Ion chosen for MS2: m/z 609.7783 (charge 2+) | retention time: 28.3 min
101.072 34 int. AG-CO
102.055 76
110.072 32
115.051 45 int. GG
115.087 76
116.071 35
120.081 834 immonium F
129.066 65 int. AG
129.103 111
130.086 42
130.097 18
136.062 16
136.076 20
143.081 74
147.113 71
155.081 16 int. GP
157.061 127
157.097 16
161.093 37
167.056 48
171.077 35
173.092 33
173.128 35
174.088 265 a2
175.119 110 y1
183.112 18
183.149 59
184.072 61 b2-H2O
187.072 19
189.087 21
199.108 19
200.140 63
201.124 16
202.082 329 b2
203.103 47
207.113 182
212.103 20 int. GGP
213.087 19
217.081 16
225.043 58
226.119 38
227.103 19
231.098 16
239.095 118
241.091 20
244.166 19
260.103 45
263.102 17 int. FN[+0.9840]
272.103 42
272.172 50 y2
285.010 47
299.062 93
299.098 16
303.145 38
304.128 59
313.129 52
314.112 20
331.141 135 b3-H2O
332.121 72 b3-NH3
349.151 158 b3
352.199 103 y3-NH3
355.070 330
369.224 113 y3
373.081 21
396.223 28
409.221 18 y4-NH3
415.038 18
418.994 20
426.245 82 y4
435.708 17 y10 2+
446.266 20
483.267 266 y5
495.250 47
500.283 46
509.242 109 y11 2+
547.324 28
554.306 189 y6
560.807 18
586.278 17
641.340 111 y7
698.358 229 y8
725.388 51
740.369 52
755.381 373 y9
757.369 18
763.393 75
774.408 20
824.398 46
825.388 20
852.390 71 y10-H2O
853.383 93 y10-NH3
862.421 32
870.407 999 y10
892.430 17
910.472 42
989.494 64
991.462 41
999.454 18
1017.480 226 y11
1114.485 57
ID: NSFN[+0.9840]GGSAGGPPR, very high, 99%
Theoretical neutral mass: 1217.5425 Da
Precursor mass error: -0.4 ppm
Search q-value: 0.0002
Protein: RNA helicase (DmRH5, Q8MZI3)
Position in protein: 590-602
Measured neutral mass: 1217.542 Da
Stretches of unproven order: N1-S2

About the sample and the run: The origin of the sample is Drosophila melanogaster. The proteins had been digested by trypsin. Acquisition: HCD on Q Exactive.